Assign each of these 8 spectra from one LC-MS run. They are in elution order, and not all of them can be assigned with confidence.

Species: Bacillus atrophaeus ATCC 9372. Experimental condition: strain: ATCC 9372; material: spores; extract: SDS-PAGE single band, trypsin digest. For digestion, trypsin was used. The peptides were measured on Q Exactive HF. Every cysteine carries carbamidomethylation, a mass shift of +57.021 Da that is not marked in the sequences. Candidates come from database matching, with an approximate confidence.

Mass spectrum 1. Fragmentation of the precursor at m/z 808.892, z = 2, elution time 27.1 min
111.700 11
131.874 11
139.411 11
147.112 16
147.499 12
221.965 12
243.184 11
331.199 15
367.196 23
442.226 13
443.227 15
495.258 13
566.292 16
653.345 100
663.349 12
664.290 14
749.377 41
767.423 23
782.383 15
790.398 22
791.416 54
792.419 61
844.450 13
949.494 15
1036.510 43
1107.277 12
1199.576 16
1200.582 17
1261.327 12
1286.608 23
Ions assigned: 147.112 [y1]; 749.377 [y8]; 949.494 [y10]; 1036.510 [y11]; 1199.576 [y12]; 1286.608 [y13]; 844.450 [y9-H2O]; 1200.582 [y12 isotope]
Top candidate: AGTTSYSSLSGGSKDAK, 90%

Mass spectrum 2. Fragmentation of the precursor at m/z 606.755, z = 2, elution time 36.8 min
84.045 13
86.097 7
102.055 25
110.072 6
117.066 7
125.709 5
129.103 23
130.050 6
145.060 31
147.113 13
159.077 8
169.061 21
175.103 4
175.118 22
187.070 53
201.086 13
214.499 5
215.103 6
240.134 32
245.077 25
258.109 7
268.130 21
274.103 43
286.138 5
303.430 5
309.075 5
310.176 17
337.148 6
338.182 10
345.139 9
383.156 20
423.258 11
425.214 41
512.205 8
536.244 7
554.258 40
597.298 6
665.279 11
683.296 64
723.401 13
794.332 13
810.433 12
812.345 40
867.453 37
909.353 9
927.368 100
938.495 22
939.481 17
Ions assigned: 175.118 [y1]; 338.182 [y2]; 425.214 [y3]; 554.258 [y4]; 683.296 [y5]; 812.345 [y6]; 927.368 [y7]; 187.070 [b2]; 286.138 [b3]; 536.244 [y4-H2O]; 665.279 [y5-H2O]; 794.332 [y6-H2O]; 909.353 [y7-H2O]; 169.061 [b2-H2O]; 268.130 [b3-H2O]; 383.156 [b4-H2O]; 512.205 [b5-H2O]; 102.055 [a1]; 159.077 [a2]; 215.103 [internal VD]; 245.077 [internal DE]; 84.045 [imm E-H2O]
Top candidate: EGVDEEESYR, 99%
Probably co-isolated: SGEAGSGSGVIYK (2+, m/z 606.30): 145.060 [b2]; 147.113 [y1]; 274.103 [b3]; 310.176 [y2]; 345.139 [b4]; 423.258 [y3]; 723.401 [y7]; 810.433 [y8]; 867.453 [y9]; 938.495 [y10]

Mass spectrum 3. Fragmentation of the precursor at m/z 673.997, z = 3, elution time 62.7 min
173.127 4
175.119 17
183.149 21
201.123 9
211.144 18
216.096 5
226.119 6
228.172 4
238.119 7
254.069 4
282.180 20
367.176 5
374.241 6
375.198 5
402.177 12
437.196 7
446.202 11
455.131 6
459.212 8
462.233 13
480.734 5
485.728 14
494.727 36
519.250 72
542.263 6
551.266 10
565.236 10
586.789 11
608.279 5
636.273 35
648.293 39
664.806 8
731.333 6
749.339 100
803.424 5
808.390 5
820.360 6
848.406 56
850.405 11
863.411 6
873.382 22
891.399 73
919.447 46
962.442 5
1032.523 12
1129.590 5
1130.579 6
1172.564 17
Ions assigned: 175.119 [y1]; 375.198 [y3]; 462.233 [y4]; 519.250 [y5]; 648.293 [y6]; 749.339 [y7]; 848.406 [y8]; 919.447 [y9]; 1032.523 [y10]; 1129.590 [y11]; 402.177 [b3]; 565.236 [b4]; 636.273 [b5]; 820.360 [b7]; 891.399 [b8]; 446.202 [b8++]; 494.727 [b9++]; 551.266 [b10++]; 1172.564 [b11]; 586.789 [b11++]; 731.333 [y7-H2O]; 873.382 [b8-H2O]; 437.196 [b8-H2O++]; 485.728 [b9-H2O++]; 542.263 [b10-H2O++]; 608.279 [a5]; 173.127 [internal VT-CO]; 183.149 [internal PL-CO]; 201.123 [internal VT]; 211.144 [internal PL]; 216.096 [internal GSA]; 282.180 [internal APL]
Top candidate: YTHYAPSAPLAVTEGSAER, 99%

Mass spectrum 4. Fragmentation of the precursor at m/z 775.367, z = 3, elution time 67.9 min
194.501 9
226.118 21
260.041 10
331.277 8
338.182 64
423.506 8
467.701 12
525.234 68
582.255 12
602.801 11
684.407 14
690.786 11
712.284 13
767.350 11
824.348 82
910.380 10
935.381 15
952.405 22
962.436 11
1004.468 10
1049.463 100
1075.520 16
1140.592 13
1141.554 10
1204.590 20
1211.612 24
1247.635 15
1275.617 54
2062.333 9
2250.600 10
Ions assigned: 338.182 [y2]; 582.255 [y4]; 824.348 [y7]; 952.405 [y8]; 1049.463 [y9]; 525.234 [y9++]; 962.436 [y16++]; 1204.590 [b10]; 602.801 [b10++]; 1275.617 [b11]; 935.381 [y8-NH3]; 467.701 [y8-H2O++]; 1140.592 [b10-CH4SO]; 1247.635 [a11]; 226.118 [internal PQ]
Top candidate: ISLSM[Oxidation]RELEEAPQGGQEDYR, 90%

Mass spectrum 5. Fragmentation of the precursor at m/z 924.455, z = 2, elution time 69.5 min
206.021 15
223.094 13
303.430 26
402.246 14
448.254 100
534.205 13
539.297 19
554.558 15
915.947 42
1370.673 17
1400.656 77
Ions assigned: 448.254 [y4]; 1400.656 [b12]; 915.947 [p-NH3++]
Top candidate: DKMNQLRDNGIDPFGK, 60%

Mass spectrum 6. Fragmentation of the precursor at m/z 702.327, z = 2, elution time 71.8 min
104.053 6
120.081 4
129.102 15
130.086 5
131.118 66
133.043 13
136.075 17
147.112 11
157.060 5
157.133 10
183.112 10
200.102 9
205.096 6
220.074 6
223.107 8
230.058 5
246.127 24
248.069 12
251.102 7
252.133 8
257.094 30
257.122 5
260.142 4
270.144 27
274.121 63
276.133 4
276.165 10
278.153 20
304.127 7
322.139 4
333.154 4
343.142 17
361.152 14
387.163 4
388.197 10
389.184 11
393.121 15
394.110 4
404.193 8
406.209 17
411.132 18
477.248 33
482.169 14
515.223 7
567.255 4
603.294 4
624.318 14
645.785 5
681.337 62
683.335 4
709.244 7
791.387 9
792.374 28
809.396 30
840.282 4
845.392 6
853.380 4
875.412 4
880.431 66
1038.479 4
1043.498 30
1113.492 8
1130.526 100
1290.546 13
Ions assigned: 147.112 [y1]; 278.153 [y2]; 406.209 [y3]; 477.248 [y4]; 624.318 [y5]; 681.337 [y6]; 809.396 [y7]; 880.431 [y8]; 1043.498 [y9]; 1130.526 [y10]; 1290.546 [y11]; 645.785 [y11++]; 274.121 [b2]; 361.152 [b3]; 129.102 [y1-H2O]; 130.086 [y1-NH3]; 260.142 [y2-H2O]; 388.197 [y3-H2O]; 389.184 [y3-NH3]; 792.374 [y7-NH3]; 1113.492 [y10-NH3]; 343.142 [b3-H2O]; 246.127 [a2]; 200.102 [internal AQ]; 205.096 [internal GF]; 220.074 [internal CS-CO]; 223.107 [internal SY-CO]; 230.058 [internal CS-H2O]; 248.069 [internal CS]; 251.102 [internal SY]; 257.122 [internal AQG]; 276.133 [internal GFA]; 304.127 [internal SYA-H2O]; 322.139 [internal SYA]; 333.154 [internal QGF]; 393.121 [internal CSY-H2O]; 404.193 [internal AQGF]; 411.132 [internal CSY]; 482.169 [internal CSYA]; 104.053 [imm M]; 120.081 [imm F]; 133.043 [imm C(cam)]; 136.075 [imm Y]
Top candidate: ICSYAQGFAQMK, 99%

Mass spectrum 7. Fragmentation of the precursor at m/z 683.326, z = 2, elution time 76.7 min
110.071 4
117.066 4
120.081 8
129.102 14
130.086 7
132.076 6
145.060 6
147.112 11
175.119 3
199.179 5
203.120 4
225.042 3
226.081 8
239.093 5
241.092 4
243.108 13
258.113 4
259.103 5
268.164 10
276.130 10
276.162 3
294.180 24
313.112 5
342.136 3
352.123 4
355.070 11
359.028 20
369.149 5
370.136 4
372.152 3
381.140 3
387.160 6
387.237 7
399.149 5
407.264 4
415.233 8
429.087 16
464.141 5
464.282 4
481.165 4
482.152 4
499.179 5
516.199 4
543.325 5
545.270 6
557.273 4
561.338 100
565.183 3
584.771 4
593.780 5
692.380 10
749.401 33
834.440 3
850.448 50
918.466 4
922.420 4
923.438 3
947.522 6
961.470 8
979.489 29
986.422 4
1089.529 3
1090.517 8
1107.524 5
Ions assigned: 147.112 [y1]; 294.180 [y2]; 407.264 [y3]; 464.282 [y4]; 561.338 [y5]; 692.380 [y6]; 749.401 [y7]; 850.448 [y8]; 979.489 [y9]; 145.060 [b2]; 259.103 [b3]; 387.160 [b4]; 516.199 [b5]; 129.102 [y1-H2O]; 130.086 [y1-NH3]; 961.470 [y9-H2O]; 1089.529 [y10-H2O]; 1090.517 [y10-NH3]; 545.270 [y10-H2O++]; 241.092 [b3-H2O]; 369.149 [b4-H2O]; 370.136 [b4-NH3]; 499.179 [b5-NH3]; 117.066 [a2]; 243.108 [internal NQ]; 268.164 [internal PGL]; 372.152 [internal NQE]; 415.233 [internal PGLF]; 120.081 [imm F]
Top candidate: GSNQETGMPGLFK, 99%

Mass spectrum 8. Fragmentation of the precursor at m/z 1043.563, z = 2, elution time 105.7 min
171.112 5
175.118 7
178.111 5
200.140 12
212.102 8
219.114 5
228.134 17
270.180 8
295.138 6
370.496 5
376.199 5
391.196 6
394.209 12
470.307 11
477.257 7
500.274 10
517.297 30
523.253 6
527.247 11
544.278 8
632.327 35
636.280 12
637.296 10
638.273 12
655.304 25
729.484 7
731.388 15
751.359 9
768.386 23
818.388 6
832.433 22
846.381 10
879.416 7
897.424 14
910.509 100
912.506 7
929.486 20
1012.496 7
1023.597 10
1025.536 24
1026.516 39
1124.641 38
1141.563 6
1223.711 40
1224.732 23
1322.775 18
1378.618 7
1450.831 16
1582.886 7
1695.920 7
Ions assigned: 175.118 [y1]; 470.307 [y4]; 910.509 [y8]; 1023.597 [y9]; 1124.641 [y10]; 1223.711 [y11]; 1322.775 [y12]; 1450.831 [y13]; 1695.920 [y15]; 228.134 [b2]; 391.196 [b3]; 636.280 [b5]; 846.381 [b7-NH3]; 200.140 [a2]
Top candidate: NIYNMQVVTIPTNQPVVR, 99%